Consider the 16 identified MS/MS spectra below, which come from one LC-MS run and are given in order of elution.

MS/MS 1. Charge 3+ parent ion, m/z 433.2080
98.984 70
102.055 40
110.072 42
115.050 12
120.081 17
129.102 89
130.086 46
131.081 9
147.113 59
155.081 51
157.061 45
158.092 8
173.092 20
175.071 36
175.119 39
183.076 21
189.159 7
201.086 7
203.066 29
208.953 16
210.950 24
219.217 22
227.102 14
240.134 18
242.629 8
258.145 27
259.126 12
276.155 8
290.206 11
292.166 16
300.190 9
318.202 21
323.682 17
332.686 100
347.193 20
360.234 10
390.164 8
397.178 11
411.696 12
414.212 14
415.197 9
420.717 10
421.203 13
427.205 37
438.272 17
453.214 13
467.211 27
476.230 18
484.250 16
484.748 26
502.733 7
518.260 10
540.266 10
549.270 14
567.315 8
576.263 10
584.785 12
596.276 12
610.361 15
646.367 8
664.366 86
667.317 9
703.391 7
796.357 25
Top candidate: EAEQRAEHAEK (99%)
Peak annotations: 147.113 -> y1 +K; 276.155 -> y2 +E; 347.193 -> y3 +A; 484.250 -> y4 +H; 242.629 -> y4²⁺; 420.717 -> y7²⁺ +RAE; 484.748 -> y8²⁺ +Q; 549.270 -> y9²⁺ +E; 584.785 -> y10²⁺ +A; 201.086 -> b2 +EA; 576.263 -> b10²⁺; 129.102 -> y1-H2O; 130.086 -> y1-NH3; 258.145 -> y2-H2O; 259.126 -> y2-NH3; 476.230 -> y8-NH3²⁺; 540.266 -> y9-H2O²⁺; 183.076 -> b2-H2O; 596.276 -> b5-H2O; 667.317 -> b6-H2O; 796.357 -> b7-H2O; 467.211 -> b8-H2O²⁺; 502.733 -> b9-H2O²⁺; 102.055 -> a1; 173.092 -> a2; 427.205 -> precursor-H2O³⁺; 414.212 -> EQR internal; 110.072 -> H immonium

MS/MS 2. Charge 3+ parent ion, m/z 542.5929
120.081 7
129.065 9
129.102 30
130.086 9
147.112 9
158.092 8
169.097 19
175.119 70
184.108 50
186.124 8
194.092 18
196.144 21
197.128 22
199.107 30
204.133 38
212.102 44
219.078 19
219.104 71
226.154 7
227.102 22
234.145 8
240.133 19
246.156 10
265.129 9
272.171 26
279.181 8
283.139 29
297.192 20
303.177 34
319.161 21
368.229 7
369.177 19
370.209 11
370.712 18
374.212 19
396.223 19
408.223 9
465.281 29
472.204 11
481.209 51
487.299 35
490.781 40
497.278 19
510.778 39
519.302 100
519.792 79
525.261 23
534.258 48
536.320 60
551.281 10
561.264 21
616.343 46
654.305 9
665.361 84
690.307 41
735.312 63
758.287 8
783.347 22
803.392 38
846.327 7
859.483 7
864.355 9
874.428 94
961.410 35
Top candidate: KPAPAAEPESEAEDGK (99%)
Peak annotations: 147.112 -> y1 +K; 204.133 -> y2 +G; 319.161 -> y3 +D; 735.312 -> y7; 864.355 -> y8 +E; 961.410 -> y9 +P; 481.209 -> y9²⁺; 226.154 -> b2 +KP; 297.192 -> b3 +A; 465.281 -> b5 +PA; 536.320 -> b6 +A; 665.361 -> b7 +E; 654.305 -> b13²⁺; 129.102 -> y1-H2O; 130.086 -> y1-NH3; 186.124 -> y2-H2O; 472.204 -> y9-H2O²⁺; 279.181 -> b3-H2O; 874.428 -> b9-NH3; 240.133 -> APA internal; 369.177 -> PAAE internal; 408.223 -> PAPAA internal

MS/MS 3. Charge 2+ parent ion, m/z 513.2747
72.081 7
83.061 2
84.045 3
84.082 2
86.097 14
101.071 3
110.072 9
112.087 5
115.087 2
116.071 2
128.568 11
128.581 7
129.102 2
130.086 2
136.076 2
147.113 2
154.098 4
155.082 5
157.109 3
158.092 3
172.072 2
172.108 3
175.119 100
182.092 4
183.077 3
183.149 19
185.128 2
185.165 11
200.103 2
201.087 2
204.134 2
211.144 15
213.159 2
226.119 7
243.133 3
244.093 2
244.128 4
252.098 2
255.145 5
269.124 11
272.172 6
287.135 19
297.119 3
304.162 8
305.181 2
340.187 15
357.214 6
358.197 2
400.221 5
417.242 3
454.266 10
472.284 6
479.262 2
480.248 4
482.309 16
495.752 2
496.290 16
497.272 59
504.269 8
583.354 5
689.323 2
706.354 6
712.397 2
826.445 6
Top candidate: QANETPLPR (99%)
Peak annotations: 175.119 -> y1 +R; 272.172 -> y2 +P; 482.309 -> y4 +PL; 583.354 -> y5 +T; 712.397 -> y6 +E; 826.445 -> y7 +N; 200.103 -> b2 +QA; 157.109 -> y1-H2O; 158.092 -> y1-NH3; 255.145 -> y2-NH3; 182.092 -> b2-H2O; 183.077 -> b2-NH3; 297.119 -> b3-NH3; 101.071 -> a1; 172.108 -> a2; 504.269 -> precursor-H2O²⁺; 84.045 -> E-H2O immonium; 86.097 -> L/I immonium; 112.087 -> R-NH3 immonium

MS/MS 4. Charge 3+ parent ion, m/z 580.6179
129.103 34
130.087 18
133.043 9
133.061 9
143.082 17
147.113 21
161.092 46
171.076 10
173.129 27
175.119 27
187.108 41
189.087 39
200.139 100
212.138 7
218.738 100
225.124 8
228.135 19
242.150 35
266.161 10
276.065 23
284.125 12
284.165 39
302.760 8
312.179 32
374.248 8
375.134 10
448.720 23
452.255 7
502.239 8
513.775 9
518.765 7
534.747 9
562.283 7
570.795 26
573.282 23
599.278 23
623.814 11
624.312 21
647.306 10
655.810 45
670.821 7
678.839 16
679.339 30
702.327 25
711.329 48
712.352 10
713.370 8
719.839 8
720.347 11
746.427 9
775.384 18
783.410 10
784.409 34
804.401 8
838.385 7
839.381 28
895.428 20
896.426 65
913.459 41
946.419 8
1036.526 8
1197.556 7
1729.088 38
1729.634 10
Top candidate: TSIQLETQHEAAM[Oxidation]HK (99%)
Peak annotations: 147.113 -> y1 +K; 502.239 -> y4 +AM[Oxidation]H; 573.282 -> y5 +A; 702.327 -> y6 +E; 839.381 -> y7 +H; 534.747 -> y9²⁺ +TQ; 655.810 -> y11²⁺ +LE; 719.839 -> y12²⁺ +Q; 189.087 -> b2 +TS; 129.103 -> y1-H2O; 130.087 -> y1-NH3; 266.161 -> y2-H2O; 775.384 -> y7-CH4SO; 623.814 -> y11-CH4SO²⁺; 711.329 -> y12-NH3²⁺; 171.076 -> b2-H2O; 161.092 -> a2; 720.347 -> y12²⁺ 13C

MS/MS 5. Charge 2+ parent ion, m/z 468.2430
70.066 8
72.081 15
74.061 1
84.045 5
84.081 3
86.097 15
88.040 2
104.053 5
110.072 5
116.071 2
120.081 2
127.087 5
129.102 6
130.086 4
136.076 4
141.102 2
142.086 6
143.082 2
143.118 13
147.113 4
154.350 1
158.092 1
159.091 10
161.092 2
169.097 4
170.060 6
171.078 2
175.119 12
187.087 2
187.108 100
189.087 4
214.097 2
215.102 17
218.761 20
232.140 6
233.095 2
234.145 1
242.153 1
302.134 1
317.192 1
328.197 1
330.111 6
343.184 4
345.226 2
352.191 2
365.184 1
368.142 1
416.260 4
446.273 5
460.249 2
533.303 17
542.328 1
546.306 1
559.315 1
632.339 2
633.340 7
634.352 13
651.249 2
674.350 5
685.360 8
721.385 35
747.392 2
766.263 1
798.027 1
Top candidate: DVSTSTIGR (99%)
Peak annotations: 175.119 -> y1 +R; 232.140 -> y2 +G; 345.226 -> y3 +I; 446.273 -> y4 +T; 533.303 -> y5 +S; 634.352 -> y6 +T; 721.385 -> y7 +S; 215.102 -> b2 +DV; 302.134 -> b3 +S; 158.092 -> y1-NH3; 328.197 -> y3-NH3; 352.191 -> y7-H2O²⁺; 88.040 -> a1; 187.108 -> a2; 161.092 -> ST-CO internal; 171.078 -> ST-H2O internal; 189.087 -> ST internal; 72.081 -> V immonium; 74.061 -> T immonium; 86.097 -> L/I immonium

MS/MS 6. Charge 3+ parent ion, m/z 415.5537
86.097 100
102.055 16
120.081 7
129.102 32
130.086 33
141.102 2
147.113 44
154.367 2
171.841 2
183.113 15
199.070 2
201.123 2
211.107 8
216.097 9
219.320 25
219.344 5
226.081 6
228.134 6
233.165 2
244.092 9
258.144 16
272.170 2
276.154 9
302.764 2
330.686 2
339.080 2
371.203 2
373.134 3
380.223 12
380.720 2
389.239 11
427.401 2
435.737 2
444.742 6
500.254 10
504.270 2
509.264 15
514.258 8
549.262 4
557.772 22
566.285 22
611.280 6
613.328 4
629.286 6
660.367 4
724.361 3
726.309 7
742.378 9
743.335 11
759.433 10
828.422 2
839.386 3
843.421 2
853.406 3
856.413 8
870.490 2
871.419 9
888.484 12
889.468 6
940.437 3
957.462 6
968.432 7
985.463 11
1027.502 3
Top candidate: LNEEVRDLEK (99%)
Peak annotations: 147.113 -> y1 +K; 276.154 -> y2 +E; 389.239 -> y3 +L; 504.270 -> y4 +D; 660.367 -> y5 +R; 330.686 -> y5²⁺; 759.433 -> y6 +V; 380.223 -> y6²⁺; 888.484 -> y7 +E; 444.742 -> y7²⁺; 509.264 -> y8²⁺ +E; 566.285 -> y9²⁺ +N; 228.134 -> b2 +LN; 856.413 -> b7; 129.102 -> y1-H2O; 130.086 -> y1-NH3; 258.144 -> y2-H2O; 435.737 -> y7-H2O²⁺; 500.254 -> y8-H2O²⁺; 557.772 -> y9-NH3²⁺; 211.107 -> b2-NH3; 724.361 -> b6-NH3; 839.386 -> b7-NH3; 828.422 -> a7; 216.097 -> NE-CO internal; 226.081 -> NE-H2O internal; 244.092 -> NE internal; 371.203 -> VRD internal; 373.134 -> NEE internal; 514.258 -> EEVR internal; 86.097 -> L/I immonium; 102.055 -> E immonium

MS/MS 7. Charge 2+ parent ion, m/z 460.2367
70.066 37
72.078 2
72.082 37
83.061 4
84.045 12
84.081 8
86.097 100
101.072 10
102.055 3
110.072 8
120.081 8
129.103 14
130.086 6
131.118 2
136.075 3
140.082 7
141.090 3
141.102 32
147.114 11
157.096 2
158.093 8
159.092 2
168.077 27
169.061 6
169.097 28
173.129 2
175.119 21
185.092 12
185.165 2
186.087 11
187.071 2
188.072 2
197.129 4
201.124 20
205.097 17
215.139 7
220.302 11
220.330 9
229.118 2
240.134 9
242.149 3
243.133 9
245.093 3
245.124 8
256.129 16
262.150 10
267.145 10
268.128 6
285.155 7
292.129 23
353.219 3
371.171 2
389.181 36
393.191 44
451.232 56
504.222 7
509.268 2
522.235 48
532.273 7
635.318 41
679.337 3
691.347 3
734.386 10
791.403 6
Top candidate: QGVLEMSR (99%)
Peak annotations: 175.119 -> y1 +R; 262.150 -> y2 +S; 393.191 -> y3 +M; 522.235 -> y4 +E; 635.318 -> y5 +L; 734.386 -> y6 +V; 791.403 -> y7 +G; 186.087 -> b2 +QG; 285.155 -> b3 +V; 245.124 -> y2-NH3; 504.222 -> y4-H2O; 168.077 -> b2-H2O; 169.061 -> b2-NH3; 267.145 -> b3-H2O; 268.128 -> b3-NH3; 509.268 -> b5-H2O; 101.072 -> a1; 158.093 -> a2; 451.232 -> precursor-H2O²⁺; 129.103 -> GV-CO internal; 157.096 -> GV internal; 215.139 -> LE-CO internal; 243.133 -> LE internal; 72.082 -> V immonium; 84.045 -> E-H2O immonium; 86.097 -> L/I immonium; 102.055 -> E immonium

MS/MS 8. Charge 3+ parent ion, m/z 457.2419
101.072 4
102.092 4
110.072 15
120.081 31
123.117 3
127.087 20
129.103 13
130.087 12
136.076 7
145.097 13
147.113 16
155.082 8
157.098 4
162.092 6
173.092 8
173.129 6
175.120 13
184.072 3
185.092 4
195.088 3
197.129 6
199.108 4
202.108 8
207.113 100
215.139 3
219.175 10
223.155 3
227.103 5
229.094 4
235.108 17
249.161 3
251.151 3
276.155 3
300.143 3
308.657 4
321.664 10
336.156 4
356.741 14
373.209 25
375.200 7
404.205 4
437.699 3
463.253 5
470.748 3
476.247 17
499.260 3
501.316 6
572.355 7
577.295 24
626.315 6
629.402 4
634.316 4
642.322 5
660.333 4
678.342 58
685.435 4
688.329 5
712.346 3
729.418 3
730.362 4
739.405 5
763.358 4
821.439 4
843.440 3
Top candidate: GPSLGHTAYIPEK (90%)
Peak annotations: 147.113 -> y1 +K; 276.155 -> y2 +E; 373.209 -> y3 +P; 821.439 -> y7; 155.082 -> b2 +GP; 499.260 -> b10²⁺; 129.103 -> y1-H2O; 130.087 -> y1-NH3; 470.748 -> y8-H2O²⁺; 127.087 -> a2; 110.072 -> H immonium; 136.076 -> Y immonium

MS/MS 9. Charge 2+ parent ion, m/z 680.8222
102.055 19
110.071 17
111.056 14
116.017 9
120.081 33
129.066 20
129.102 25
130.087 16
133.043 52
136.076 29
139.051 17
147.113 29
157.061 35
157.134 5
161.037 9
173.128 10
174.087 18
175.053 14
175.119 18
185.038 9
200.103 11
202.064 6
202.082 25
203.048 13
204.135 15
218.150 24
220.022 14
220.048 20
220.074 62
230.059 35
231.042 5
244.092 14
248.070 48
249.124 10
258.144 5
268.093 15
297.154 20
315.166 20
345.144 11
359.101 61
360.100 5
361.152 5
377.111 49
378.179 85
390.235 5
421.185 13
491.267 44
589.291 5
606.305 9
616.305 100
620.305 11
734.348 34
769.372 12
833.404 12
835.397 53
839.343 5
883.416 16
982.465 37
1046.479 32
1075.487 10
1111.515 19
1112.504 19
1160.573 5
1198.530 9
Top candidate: NSIYNYDTSVGK (99%)
Peak annotations: 147.113 -> y1 +K; 204.135 -> y2 +G; 390.235 -> y4 +SV; 606.305 -> y6 +DT; 769.372 -> y7 +Y; 883.416 -> y8 +N; 1046.479 -> y9 +Y; 202.082 -> b2 +NS; 315.166 -> b3 +I; 129.102 -> y1-H2O; 130.087 -> y1-NH3; 297.154 -> b3-H2O; 174.087 -> a2; 136.076 -> Y immonium
Another precursor seems to contribute: C[Carbamidomethyl]SEFTNEIC[Carbamidomethyl]AK, 2+, precursor 679.79. Ions: 218.150 -> y2; 248.070 -> b2; 377.111 -> b3; 378.179 -> y3; 491.267 -> y4; 620.305 -> y5; 734.348 -> y6; 835.397 -> y7; 982.465 -> y8; 1111.515 -> y9

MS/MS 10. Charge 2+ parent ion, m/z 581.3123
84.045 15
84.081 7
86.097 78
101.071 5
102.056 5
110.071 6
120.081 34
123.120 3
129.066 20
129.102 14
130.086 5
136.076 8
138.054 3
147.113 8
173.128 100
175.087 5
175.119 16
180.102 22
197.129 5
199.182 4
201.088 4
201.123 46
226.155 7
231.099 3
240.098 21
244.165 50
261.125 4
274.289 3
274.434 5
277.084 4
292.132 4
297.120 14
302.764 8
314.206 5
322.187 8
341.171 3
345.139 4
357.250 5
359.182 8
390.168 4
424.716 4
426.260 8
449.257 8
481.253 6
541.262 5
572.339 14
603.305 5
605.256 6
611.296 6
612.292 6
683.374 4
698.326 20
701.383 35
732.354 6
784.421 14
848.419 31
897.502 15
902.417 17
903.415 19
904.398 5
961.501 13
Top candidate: SIIM[Oxidation]ESQLPK (99%)
Peak annotations: 147.113 -> y1 +K; 244.165 -> y2 +P; 357.250 -> y3 +L; 572.339 -> y5 +SQ; 701.383 -> y6 +E; 848.419 -> y7 +M[Oxidation]; 424.716 -> y7²⁺; 961.501 -> y8 +I; 481.253 -> y8²⁺; 201.123 -> b2 +SI; 314.206 -> b3 +I; 129.102 -> y1-H2O; 130.086 -> y1-NH3; 226.155 -> y2-H2O; 683.374 -> y6-H2O; 784.421 -> y7-CH4SO; 897.502 -> y8-CH4SO; 449.257 -> y8-CH4SO²⁺; 173.128 -> a2; 261.125 -> IM[Oxidation] internal; 277.084 -> M[Oxidation]E internal; 345.139 -> ESQ internal; 390.168 -> IM[Oxidation]E internal; 84.045 -> E-H2O immonium; 84.081 -> K-NH3 immonium; 86.097 -> L/I immonium; 101.071 -> Q immonium; 102.056 -> E immonium

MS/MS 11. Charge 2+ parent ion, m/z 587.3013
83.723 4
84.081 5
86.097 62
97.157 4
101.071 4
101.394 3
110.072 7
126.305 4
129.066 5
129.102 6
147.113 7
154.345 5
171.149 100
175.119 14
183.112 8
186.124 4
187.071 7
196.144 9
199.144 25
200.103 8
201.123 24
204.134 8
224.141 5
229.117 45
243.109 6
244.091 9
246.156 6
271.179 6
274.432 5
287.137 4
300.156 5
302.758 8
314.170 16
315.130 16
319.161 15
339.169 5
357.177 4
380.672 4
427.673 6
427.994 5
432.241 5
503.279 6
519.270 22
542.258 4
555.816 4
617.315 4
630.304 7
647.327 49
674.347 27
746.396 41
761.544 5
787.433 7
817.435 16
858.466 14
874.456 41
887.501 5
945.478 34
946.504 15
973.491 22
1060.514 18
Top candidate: LDAGAVQC[Carbamidomethyl]LAR (90%)
Peak annotations: 175.119 -> y1 +R; 246.156 -> y2 +A; 519.270 -> y4 +C[Carbamidomethyl]L; 647.327 -> y5 +Q; 746.396 -> y6 +V; 817.435 -> y7 +A; 874.456 -> y8 +G; 1060.514 -> y10 +DA; 229.117 -> b2 +LD; 300.156 -> b3 +A; 357.177 -> b4 +G; 630.304 -> y5-NH3; 339.169 -> b4-H2O; 201.123 -> a2; 129.066 -> AG internal; 187.071 -> DA internal; 200.103 -> AGA internal; 244.091 -> DAG internal; 315.130 -> DAGA internal; 86.097 -> L/I immonium; 101.071 -> Q immonium
Another precursor seems to contribute: VVDALGNAIDGK, 2+, precursor 586.32. Ions: 147.113 -> y1; 199.144 -> b2; 204.134 -> y2; 314.170 -> b3; 319.161 -> y3; 503.279 -> y5; 674.347 -> y7; 787.433 -> y8; 858.466 -> y9; 973.491 -> y10

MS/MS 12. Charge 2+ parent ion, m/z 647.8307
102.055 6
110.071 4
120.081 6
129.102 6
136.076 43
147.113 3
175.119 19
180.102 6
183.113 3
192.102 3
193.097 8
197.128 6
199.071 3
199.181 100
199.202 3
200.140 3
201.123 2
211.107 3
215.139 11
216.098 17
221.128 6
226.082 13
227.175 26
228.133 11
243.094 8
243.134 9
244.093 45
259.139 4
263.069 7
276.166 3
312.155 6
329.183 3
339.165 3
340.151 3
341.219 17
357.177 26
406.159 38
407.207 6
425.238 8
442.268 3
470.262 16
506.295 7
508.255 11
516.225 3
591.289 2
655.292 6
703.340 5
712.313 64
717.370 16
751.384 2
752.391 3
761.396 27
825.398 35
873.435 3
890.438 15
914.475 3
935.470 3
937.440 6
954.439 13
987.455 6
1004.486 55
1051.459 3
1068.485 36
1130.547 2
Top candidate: LINEIGM[Oxidation]TMTR (99%)
Peak annotations: 175.119 -> y1 +R; 276.166 -> y2 +T; 407.207 -> y3 +M; 508.255 -> y4 +T; 655.292 -> y5 +M[Oxidation]; 712.313 -> y6 +G; 825.398 -> y7 +I; 954.439 -> y8 +E; 1068.485 -> y9 +N; 591.289 -> y10²⁺ +I; 227.175 -> b2 +LI; 341.219 -> b3 +N; 470.262 -> b4 +E; 259.139 -> y2-NH3; 761.396 -> y7-CH4SO; 890.438 -> y8-CH4SO; 1004.486 -> y9-CH4SO; 1051.459 -> y9-NH3; 199.181 -> a2; 442.268 -> a4; 200.140 -> IN-CO internal; 215.139 -> EI-CO internal; 216.098 -> NE-CO internal; 226.082 -> NE-H2O internal; 228.133 -> IN internal; 243.134 -> EI internal; 244.093 -> NE internal; 339.165 -> INE-H2O internal; 357.177 -> INE internal; 102.055 -> E immonium

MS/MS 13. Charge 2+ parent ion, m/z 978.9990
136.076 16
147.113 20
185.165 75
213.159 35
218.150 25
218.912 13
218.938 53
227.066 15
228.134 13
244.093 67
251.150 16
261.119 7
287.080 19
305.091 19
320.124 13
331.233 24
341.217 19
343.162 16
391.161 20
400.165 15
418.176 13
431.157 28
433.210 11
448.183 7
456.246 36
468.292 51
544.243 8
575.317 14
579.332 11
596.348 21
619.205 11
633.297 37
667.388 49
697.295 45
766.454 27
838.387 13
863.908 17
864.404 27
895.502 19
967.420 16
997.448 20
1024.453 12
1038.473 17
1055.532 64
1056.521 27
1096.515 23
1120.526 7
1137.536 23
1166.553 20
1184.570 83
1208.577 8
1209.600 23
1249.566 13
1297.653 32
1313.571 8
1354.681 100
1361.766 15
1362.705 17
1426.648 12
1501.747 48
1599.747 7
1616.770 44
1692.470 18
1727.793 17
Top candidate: LVQDFGLEC[Carbamidomethyl]EVAQHLAK (99%)
Peak annotations: 147.113 -> y1 +K; 218.150 -> y2 +A; 331.233 -> y3 +L; 468.292 -> y4 +H; 596.348 -> y5 +Q; 667.388 -> y6 +A; 766.454 -> y7 +V; 895.502 -> y8 +E; 1055.532 -> y9 +C[Carbamidomethyl]; 1184.570 -> y10 +E; 1297.653 -> y11 +L; 1354.681 -> y12 +G; 1501.747 -> y13 +F; 1616.770 -> y14 +D; 213.159 -> b2 +LV; 341.217 -> b3 +Q; 456.246 -> b4 +D; 1166.553 -> y10-H2O; 1599.747 -> y14-NH3; 1727.793 -> y15-NH3; 863.908 -> y15-H2O²⁺; 864.404 -> y15-NH3²⁺; 185.165 -> a2; 228.134 -> VQ internal; 244.093 -> QD internal; 251.150 -> HL internal; 320.124 -> DFG internal; 343.162 -> VQD internal; 391.161 -> QDF internal; 433.210 -> DFGL internal; 448.183 -> QDFG internal
Another precursor seems to contribute: C[Carbamidomethyl]GSIILESTALDPDM[Oxidation]YR, 2+, precursor 978.96. Ions: 305.091 -> b3; 418.176 -> b4; 697.295 -> y5; 1313.571 -> y11; 1426.648 -> y12

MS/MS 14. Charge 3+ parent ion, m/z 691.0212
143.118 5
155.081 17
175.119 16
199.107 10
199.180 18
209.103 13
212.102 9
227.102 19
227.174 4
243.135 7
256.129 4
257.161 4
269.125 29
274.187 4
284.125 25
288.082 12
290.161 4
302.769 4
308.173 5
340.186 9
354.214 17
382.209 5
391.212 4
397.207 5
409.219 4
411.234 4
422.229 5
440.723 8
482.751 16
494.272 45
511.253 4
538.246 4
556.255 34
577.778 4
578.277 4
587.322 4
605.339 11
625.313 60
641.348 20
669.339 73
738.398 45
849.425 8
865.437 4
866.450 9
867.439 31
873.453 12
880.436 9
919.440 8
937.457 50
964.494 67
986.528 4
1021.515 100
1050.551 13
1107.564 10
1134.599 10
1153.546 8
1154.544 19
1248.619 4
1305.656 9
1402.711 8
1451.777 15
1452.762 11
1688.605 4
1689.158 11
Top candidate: HAVTM[Oxidation]LPGGGIGPELMGYVR (99%)
Peak annotations: 175.119 -> y1 +R; 274.187 -> y2 +V; 494.272 -> y4 +GY; 625.313 -> y5 +M; 738.398 -> y6 +L; 867.439 -> y7 +E; 964.494 -> y8 +P; 482.751 -> y8²⁺; 1021.515 -> y9 +G; 1134.599 -> y10 +I; 1305.656 -> y13 +GGG; 1402.711 -> y14 +P; 209.103 -> b2 +HA; 308.173 -> b3 +V; 409.219 -> b4 +T; 556.255 -> b5 +M[Oxidation]; 669.339 -> b6 +L; 880.436 -> b9 +PGG; 440.723 -> b9²⁺; 937.457 -> b10 +G; 1050.551 -> b11 +I; 1107.564 -> b12 +G; 257.161 -> y2-NH3; 849.425 -> y7-H2O; 290.161 -> b3-H2O; 391.212 -> b4-H2O; 538.246 -> b5-H2O; 605.339 -> b6-CH4SO; 873.453 -> b10-CH4SO; 919.440 -> b10-H2O; 641.348 -> a6; 155.081 -> PG internal; 199.107 -> PE-CO internal; 212.102 -> PGG internal; 227.102 -> PE internal; 243.135 -> EL internal; 269.125 -> PGGG internal; 284.125 -> GPE internal; 340.186 -> PEL internal; 382.209 -> PGGGI internal; 397.207 -> IGPE internal

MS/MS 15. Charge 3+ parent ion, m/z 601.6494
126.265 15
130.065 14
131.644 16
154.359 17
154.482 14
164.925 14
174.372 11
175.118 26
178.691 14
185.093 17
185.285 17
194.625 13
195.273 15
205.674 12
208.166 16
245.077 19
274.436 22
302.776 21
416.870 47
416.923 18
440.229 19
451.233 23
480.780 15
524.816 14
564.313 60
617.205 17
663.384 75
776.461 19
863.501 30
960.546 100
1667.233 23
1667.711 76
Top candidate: EWGIDEIPSIVLFER (99%)
Peak annotations: 175.118 -> y1 +R; 451.233 -> y3 +FE; 564.313 -> y4 +L; 663.384 -> y5 +V; 776.461 -> y6 +I; 863.501 -> y7 +S; 960.546 -> y8 +P; 480.780 -> y8²⁺; 185.093 -> PS internal; 245.077 -> DE internal

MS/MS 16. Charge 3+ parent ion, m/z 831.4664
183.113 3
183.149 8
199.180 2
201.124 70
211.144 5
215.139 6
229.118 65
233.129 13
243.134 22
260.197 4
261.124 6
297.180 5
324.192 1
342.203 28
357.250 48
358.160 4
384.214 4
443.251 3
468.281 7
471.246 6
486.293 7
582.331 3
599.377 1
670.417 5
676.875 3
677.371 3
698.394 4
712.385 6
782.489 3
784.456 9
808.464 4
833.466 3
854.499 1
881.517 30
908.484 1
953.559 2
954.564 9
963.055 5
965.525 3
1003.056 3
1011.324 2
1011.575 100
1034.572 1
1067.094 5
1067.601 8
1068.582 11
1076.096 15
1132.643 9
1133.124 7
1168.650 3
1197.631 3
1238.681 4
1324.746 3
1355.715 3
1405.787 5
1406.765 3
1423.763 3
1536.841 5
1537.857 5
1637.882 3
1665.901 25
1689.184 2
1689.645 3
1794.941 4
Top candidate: DLLEPYPALRGVVDAVNALEPIK (99%)
Peak annotations: 260.197 -> y2 +IK; 357.250 -> y3 +P; 486.293 -> y4 +E; 599.377 -> y5 +L; 670.417 -> y6 +A; 784.456 -> y7 +N; 954.564 -> y9 +AV; 881.517 -> y17²⁺; 963.055 -> y18²⁺ +Y; 1011.575 -> y19²⁺ +P; 1076.096 -> y20²⁺ +E; 1132.643 -> y21²⁺ +L; 229.118 -> b2 +DL; 342.203 -> b3 +L; 471.246 -> b4 +E; 1168.650 -> b10; 1068.582 -> b20²⁺; 468.281 -> y4-H2O; 384.214 -> y7-NH3²⁺; 1003.056 -> y19-NH3²⁺; 1067.094 -> y20-H2O²⁺; 324.192 -> b3-H2O; 1405.787 -> b13-H2O; 1406.765 -> b13-NH3; 201.124 -> a2; 443.251 -> a4; 183.149 -> PI-CO internal; 211.144 -> PI internal; 215.139 -> LE-CO internal; 233.129 -> PY-CO internal; 243.134 -> LE internal; 261.124 -> PY internal; 1067.601 -> y20-H2O²⁺ 13C

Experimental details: The sample derives from Drosophila melanogaster. Conditions of this sample: material: flight muscle. Cleavage enzyme: trypsin. Instrument used: Q Exactive HF. Fragmentation used: HCD.